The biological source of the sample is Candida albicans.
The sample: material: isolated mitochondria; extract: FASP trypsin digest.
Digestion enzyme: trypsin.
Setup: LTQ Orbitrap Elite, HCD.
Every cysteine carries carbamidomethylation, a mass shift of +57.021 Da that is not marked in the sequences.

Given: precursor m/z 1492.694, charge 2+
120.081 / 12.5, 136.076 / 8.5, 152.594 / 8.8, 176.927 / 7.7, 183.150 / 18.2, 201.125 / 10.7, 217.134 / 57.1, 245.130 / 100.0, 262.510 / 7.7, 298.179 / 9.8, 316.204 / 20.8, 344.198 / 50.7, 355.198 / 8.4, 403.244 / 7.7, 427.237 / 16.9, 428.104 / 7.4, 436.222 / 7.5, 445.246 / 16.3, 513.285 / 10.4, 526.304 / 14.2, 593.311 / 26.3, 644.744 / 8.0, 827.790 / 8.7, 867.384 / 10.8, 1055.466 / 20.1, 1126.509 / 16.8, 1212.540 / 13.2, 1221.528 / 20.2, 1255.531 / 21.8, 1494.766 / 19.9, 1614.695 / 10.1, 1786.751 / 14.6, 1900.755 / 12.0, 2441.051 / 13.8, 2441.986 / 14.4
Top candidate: TVPFVPISGWNGDN(deam)MIEASTNCPWYK
Probability correct: 0.85
Mods: deamidation on N14
Molecular formula: C135H194N32O41S2
Theoretical neutral mass: 2983.3521 Da
Matched intensity: 49%
Cleavages seen: 12 of 25
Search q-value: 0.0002
Stretches of unproven order: T1-V2, P6-W10, G12-D13, N14-I16, S19-T20, N21-C22, P23-K26
What each peak is:
  120.08 Imm-F
  136.08 Imm-Y
  201.13 b2
  298.18 b3
  344.20 VPF internal
  355.20 PISG internal
  427.24 b4-18
  445.25 b4
  526.30 b5-18
  593.31 y4
  867.38 y6
  1055.47 y8
  1126.51 y9
  1212.54 y21-17^2
  1255.53 y10
  1614.70 y13
  1786.75 y15
  1900.76 y16
  2441.05 y21